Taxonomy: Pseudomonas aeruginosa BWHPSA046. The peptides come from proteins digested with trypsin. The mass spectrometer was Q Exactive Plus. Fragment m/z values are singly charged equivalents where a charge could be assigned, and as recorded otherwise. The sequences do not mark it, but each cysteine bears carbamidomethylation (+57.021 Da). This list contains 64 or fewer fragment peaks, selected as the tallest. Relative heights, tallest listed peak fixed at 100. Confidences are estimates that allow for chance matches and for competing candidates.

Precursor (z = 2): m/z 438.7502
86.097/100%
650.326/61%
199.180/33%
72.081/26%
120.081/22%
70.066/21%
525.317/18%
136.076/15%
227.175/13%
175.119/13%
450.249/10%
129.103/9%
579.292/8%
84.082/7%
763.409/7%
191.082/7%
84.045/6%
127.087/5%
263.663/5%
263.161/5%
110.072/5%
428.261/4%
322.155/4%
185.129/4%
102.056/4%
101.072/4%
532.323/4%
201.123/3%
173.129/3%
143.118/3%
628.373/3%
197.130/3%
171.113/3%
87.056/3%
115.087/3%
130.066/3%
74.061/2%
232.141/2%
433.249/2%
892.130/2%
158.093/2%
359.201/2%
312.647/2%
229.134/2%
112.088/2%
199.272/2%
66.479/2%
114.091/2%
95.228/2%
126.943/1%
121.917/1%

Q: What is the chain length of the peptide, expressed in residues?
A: A total of 8 residues.

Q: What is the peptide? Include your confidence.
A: LLAEFAGR (confidence 0.98)

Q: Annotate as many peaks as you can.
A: 84.05 = immonium E-H2O; 86.10 = immonium L/I; 102.06 = immonium E; 112.09 = immonium R-NH3; 120.08 = immonium F; 158.09 = y1-NH3; 175.12 = y1; 185.13 = internal-LA; 199.18 = a2; 227.18 = b2; 232.14 = y2; 450.25 = y4; 579.29 = y5; 650.33 = y6; 763.41 = y7

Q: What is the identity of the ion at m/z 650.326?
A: For m/z 650.326, the assignment is y6: the last 6 residues (AEFAGR), charge 1+.